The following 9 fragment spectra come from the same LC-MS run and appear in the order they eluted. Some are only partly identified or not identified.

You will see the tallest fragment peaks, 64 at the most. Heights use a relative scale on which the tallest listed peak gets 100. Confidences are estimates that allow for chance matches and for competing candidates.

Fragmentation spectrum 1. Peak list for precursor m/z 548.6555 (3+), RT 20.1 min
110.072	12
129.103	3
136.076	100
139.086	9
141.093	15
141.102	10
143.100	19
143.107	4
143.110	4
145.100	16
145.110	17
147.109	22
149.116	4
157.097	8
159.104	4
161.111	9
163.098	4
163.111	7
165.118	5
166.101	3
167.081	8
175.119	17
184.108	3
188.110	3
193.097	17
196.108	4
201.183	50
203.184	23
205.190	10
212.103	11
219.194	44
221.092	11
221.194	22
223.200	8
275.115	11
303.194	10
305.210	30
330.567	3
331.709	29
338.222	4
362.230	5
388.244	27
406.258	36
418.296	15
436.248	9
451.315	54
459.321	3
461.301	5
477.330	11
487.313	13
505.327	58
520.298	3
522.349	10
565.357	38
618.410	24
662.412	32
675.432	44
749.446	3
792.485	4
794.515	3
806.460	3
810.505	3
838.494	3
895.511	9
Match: (itraq8)-TVIGYGSPNK(itraq8)
Match probability: 0.99
Could also be: none in contention
Backbone bonds with an ion: 9 of 9
Observed mass: 1642.945 Da
Order taken from the database: none
Fragment annotation: y1 451.315, y2 565.357, y3 662.412, y3++ 331.709, y4 749.446, y5 806.460, b1 406.258, b2 505.327, b3 618.410, b4 675.432, b5 838.494, b6 895.511, b2-H2O 487.313, a2 477.330, internal-PN-CO 184.108, internal-GY-CO 193.097, internal-PN 212.103, internal-GY 221.092, imm. Y 136.076, cleaved tag 305.210

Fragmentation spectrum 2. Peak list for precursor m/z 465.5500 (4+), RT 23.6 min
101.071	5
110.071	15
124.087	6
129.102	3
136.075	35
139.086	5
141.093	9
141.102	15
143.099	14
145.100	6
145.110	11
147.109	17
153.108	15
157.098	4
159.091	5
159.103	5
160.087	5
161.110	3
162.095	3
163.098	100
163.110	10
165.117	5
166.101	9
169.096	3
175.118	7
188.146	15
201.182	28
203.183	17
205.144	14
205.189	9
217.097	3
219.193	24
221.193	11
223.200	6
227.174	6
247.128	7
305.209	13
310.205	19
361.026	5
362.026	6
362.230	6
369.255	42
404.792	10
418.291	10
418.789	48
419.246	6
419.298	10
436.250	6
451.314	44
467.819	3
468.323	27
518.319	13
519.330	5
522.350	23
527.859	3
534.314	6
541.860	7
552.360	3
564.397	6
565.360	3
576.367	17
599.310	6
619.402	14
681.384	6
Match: (itraq8)-K(itraq8)VVFSAPAK(itraq8)
Match probability: 0.99
Could also be: none in contention
Backbone bonds with an ion: 7 of 8
Observed mass: 1858.171 Da
Order taken from the database: S5-A6
Fragment annotation: y1 451.314, y2 522.350, y3 619.402, y3++ 310.205, b1++ 369.255, b2++ 418.789, b3++ 468.323, b4++ 541.860, b5-H2O++ 576.367, cleaved tag 305.209

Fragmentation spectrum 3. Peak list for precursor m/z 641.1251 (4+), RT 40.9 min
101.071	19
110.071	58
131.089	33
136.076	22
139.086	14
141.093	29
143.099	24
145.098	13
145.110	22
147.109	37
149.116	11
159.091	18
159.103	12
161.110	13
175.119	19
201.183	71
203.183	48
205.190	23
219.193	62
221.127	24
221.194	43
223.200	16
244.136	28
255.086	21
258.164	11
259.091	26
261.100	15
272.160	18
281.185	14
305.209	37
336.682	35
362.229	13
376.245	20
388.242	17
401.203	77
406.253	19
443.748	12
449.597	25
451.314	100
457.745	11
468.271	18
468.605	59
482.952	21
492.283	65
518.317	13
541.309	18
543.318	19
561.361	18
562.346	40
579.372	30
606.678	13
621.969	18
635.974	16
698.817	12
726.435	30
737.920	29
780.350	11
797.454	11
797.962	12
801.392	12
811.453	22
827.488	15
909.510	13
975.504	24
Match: (itraq8)-THEEIK(itraq8)GAFLTFQK(itraq8)
Match probability: 0.50
Could also be: (itraq8)-THEELK(itraq8)GAFLTFQK(itraq8) (confidence 0.50)
Observed mass: 2560.471 Da
Fragment annotation (best match): y1 451.314, y2 579.372, y3 726.435, y4 827.488, b1 406.253, b2 543.318, b2++ 272.160, b3++ 336.682, b4 801.392, b4++ 401.203, b5++ 457.745, b6+++ 449.597, b7+++ 468.605, b8++ 737.920, b8+++ 492.283, b9++ 811.453, b9+++ 541.309, y2-H2O 561.361, y2-NH3 562.346, b11-H2O++ 909.510, internal-EE 259.091, imm. Q 101.071, imm. H 110.071, cleaved tag 305.209

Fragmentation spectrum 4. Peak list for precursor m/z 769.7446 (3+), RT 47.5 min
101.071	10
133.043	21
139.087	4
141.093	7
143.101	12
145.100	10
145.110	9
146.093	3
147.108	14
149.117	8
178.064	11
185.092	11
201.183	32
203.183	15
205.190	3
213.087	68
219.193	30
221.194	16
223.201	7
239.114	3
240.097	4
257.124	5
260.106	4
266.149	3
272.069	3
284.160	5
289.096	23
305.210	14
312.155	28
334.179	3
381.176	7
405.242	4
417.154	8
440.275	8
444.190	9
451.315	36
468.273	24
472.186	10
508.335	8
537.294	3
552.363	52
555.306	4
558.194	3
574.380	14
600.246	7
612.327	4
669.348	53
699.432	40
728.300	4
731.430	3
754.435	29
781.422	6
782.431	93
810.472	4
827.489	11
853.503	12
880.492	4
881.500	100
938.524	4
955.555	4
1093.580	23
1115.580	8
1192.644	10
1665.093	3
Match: (itraq8)-YSGGLVPDVC(cam)QQFTK(itraq8)
Match probability: 0.99
Could also be: none in contention
Backbone bonds with an ion: 13 of 14
Observed mass: 2306.212 Da
Order taken from the database: P7-D8
Fragment annotation: y1 451.315, y2 552.363, y3 699.432, y4 827.489, y5 955.555, y6 1115.580, b1 468.273, b2 555.306, b3 612.327, b4 669.348, b5 782.431, b6 881.500, b8 1093.580, b9 1192.644, y4-H2O++ 405.242, y5-NH3 938.524, b2-H2O 537.294, a1 440.275, a5 754.435, a6 853.503, internal-PD-CO 185.092, internal-PD 213.087, internal-QQ 257.124, internal-VC(cam) 260.106, internal-C(cam)Q 289.096, internal-VPD 312.155, internal-C(cam)QQ 417.154, internal-PDVC(cam) 472.186, internal-PDVC(cam)Q 600.246, internal-PDVC(cam)QQ 728.300, imm. Q 101.071, imm. C(cam) 133.043, cleaved tag 305.210

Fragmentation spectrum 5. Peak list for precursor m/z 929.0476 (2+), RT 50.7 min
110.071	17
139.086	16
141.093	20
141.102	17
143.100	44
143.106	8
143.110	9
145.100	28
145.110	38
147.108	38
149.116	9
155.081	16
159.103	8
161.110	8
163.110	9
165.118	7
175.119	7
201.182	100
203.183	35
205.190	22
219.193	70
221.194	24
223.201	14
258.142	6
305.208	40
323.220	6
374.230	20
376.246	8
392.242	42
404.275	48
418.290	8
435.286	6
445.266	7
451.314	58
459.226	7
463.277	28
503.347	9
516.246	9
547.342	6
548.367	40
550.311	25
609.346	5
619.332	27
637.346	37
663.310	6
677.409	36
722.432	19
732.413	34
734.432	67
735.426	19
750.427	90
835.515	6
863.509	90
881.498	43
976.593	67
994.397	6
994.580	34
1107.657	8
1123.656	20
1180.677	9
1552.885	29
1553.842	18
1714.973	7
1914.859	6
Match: (itraq8)-SASSLILFGPEK(itraq8)
Match probability: 0.99
Could also be: none in contention
Backbone bonds with an ion: 10 of 11
Observed mass: 1856.081 Da
Order taken from the database: P10-E11
Fragment annotation: y1 451.314, y3 677.409, y4 734.432, y5 881.498, y6 994.580, y7 1107.657, b1 392.242, b2 463.277, b3 550.311, b4 637.346, b5 750.427, b6 863.509, b7 976.593, b8 1123.656, b9 1180.677, b2-H2O 445.266, b4-H2O 619.332, b5-H2O 732.413, a2 435.286, a4 609.346, a5 722.432, a6 835.515, internal-GP 155.081, cleaved tag 305.208

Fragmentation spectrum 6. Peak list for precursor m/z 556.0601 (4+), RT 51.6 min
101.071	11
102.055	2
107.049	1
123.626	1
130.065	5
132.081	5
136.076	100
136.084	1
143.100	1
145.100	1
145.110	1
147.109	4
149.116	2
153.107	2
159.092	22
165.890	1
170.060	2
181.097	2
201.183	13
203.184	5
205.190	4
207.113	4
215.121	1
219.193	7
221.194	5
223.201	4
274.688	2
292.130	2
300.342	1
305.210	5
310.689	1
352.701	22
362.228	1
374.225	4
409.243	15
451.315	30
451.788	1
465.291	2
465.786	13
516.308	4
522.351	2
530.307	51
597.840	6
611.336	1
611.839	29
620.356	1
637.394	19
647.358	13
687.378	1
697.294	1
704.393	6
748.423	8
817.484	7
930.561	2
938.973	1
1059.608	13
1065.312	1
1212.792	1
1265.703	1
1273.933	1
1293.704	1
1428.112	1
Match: (itraq8)-RQDIIEYAYQWK(itraq8)
Match probability: 0.99
Could also be: none in contention
Backbone bonds with an ion: 8 of 11
Observed mass: 2220.211 Da
Order taken from the database: R1-D3, Y9-Q10
Fragment annotation: y1 451.315, y2 637.394, b3 704.393, b3++ 352.701, b4 817.484, b4++ 409.243, b5 930.561, b5++ 465.786, b6 1059.608, b6++ 530.307, b7++ 611.839, b8 1293.704, b8++ 647.358, y2-NH3++ 310.689, y3-NH3 748.423, b3-NH3 687.378, a8 1265.703, internal-YQ 292.130, imm. Q 101.071, imm. E 102.055, imm. Y 136.076, imm. W 159.092, cleaved tag 305.210

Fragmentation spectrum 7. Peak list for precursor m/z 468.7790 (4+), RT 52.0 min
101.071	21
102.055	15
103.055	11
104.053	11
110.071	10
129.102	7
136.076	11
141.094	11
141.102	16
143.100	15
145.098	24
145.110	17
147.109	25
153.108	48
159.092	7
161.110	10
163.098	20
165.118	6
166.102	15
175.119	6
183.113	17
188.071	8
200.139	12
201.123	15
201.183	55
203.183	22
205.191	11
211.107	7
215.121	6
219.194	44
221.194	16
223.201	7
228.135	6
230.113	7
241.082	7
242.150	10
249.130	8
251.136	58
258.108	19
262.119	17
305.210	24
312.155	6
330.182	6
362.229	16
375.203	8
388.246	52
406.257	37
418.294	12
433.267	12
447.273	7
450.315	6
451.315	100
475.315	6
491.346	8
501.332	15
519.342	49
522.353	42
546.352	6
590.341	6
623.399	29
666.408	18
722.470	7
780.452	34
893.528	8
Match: (itraq8)-TLFNLQEVTAK(itraq8)
Match probability: 0.99
Could also be: none in contention
Backbone bonds with an ion: 9 of 10
Observed mass: 1871.087 Da
Order taken from the database: Q6-E7
Fragment annotation: y1 451.315, y2 522.353, y3 623.399, y4 722.470, b1 406.257, b2 519.342, b3 666.408, b4 780.452, b5 893.528, b2-H2O 501.332, a2 491.346, internal-LFN 375.203, imm. Q 101.071, imm. E 102.055, cleaved tag 305.210

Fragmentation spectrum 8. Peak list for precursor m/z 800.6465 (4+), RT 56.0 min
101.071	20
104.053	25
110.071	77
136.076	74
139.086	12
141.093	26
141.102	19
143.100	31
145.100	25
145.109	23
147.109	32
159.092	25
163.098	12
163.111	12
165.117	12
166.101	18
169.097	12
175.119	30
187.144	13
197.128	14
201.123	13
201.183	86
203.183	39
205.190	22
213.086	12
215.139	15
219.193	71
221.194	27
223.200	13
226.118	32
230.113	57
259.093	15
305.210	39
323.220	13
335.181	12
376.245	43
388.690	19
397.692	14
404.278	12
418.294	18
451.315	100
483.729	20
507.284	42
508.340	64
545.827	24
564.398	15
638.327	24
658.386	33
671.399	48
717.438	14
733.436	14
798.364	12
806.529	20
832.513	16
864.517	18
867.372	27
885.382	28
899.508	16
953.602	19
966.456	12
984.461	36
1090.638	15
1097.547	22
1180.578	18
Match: (itraq8)-AMMC(cam)SVLTLSIGNNQGM(ox)GDVEYGK(itraq8)
Match probability: 0.90
Could also be: none in contention
Backbone bonds with an ion: 11 of 23
Observed mass: 3198.557 Da
Order taken from the database: T8-D19, V20-E21
Fragment annotation: y1 451.315, y2 508.340, y3 671.399, y5 899.508, b1 376.245, b2 507.284, b3 638.327, b4 798.364, b5 885.382, b6 984.461, b7 1097.547, b5-H2O 867.372, b6-H2O 966.456, b8-H2O 1180.578, imm. Q 101.071, imm. M 104.053, imm. Y 136.076, cleaved tag 305.210

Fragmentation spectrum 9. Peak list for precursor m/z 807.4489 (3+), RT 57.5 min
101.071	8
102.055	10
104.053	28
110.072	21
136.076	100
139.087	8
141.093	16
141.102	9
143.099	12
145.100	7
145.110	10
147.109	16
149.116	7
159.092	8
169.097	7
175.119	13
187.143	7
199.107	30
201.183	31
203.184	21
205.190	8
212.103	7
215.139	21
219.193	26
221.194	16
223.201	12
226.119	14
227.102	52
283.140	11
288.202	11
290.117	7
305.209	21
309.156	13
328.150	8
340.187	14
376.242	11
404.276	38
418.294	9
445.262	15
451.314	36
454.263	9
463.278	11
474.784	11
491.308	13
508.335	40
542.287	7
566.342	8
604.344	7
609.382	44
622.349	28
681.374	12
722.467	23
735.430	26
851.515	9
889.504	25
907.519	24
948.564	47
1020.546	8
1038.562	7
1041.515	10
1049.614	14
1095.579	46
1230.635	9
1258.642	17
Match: (itraq8)-VSMLATMGYITPEITGK(itraq8)
Match probability: 0.65
Could also be: (itraq8)-VSMLATMGYITPELTGK(itraq8) (confidence 0.30)
Observed mass: 2419.325 Da
Fragment annotation (best match): y1 451.314, y2 508.335, y3 609.382, y4 722.467, y5 851.515, y6 948.564, y6++ 474.784, y7 1049.614, b1 404.276, b2 491.308, b3 622.349, b4 735.430, b6 907.519, b7 1038.562, b8 1095.579, b9 1258.642, b3-H2O 604.344, b6-H2O 889.504, b7-H2O 1020.546, internal-IT-CO 187.143, internal-TP 199.107, internal-IT 215.139, internal-PE 227.102, internal-TMG 290.117, internal-TPE 328.150, internal-PEI 340.187, imm. E 102.055, imm. M 104.053, imm. Y 136.076, cleaved tag 305.209

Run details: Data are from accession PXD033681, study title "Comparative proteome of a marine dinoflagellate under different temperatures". Derived from Prorocentrum donghaiense. Sample details: material: cells; medium: K medium in filtered seawater (30 psu); itraq mix: 19, 22, 25 and 28 °C, two biological replicates each. Digestion: trypsin. Acquisition: HCD on Q Exactive.